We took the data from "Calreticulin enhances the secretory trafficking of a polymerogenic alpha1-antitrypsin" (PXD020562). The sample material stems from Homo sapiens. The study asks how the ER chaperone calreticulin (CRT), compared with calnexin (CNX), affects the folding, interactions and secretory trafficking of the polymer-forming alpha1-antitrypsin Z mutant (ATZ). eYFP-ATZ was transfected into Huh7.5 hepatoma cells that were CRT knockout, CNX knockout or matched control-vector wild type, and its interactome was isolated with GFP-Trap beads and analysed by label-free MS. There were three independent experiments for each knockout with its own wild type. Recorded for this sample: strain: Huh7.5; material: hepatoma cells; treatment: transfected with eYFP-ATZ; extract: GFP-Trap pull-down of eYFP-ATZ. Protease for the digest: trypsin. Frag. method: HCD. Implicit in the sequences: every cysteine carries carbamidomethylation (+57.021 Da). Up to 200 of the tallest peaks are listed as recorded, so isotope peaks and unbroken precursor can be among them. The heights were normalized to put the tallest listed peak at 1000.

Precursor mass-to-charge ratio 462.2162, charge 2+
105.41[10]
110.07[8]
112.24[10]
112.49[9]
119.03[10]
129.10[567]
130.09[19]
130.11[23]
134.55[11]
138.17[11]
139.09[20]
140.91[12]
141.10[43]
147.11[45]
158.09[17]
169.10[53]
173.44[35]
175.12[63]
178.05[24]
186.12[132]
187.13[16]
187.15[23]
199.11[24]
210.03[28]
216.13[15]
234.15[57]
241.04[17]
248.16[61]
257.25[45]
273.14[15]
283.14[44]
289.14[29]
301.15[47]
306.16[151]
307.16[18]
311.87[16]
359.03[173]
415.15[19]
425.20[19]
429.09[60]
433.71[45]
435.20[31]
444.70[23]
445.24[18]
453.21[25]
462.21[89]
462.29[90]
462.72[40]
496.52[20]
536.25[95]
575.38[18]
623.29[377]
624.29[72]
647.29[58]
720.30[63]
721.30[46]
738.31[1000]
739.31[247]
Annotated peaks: 158.09 y1-NH3, 169.10 b2-NH3, 175.12 y1, 186.12 b2, 187.13 b2 isotope, 283.14 b3-H2O, 289.14 y2-NH3, 301.15 b3, 306.16 y2, 307.16 y2 isotope, 425.20 y7-NH3 2+, 433.71 y7 2+, 435.20 y3, 453.21 precursor-H2O 2+, 462.21 precursor 2+, 536.25 y4, 623.29 y5, 624.29 y5 isotope, 720.30 y6-H2O, 738.31 y6, 739.31 y6 isotope
Peptide: GKDSTEMR
Match confidence: 99%
Elemental formula: C35H62N12O15S
Calculated monoisotopic mass: 922.4178 Da
Precursor mass error: +0.0 ppm
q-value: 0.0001
Protein's organism: Homo sapiens
Measured neutral mass: 922.418 Da
Order taken from the database: none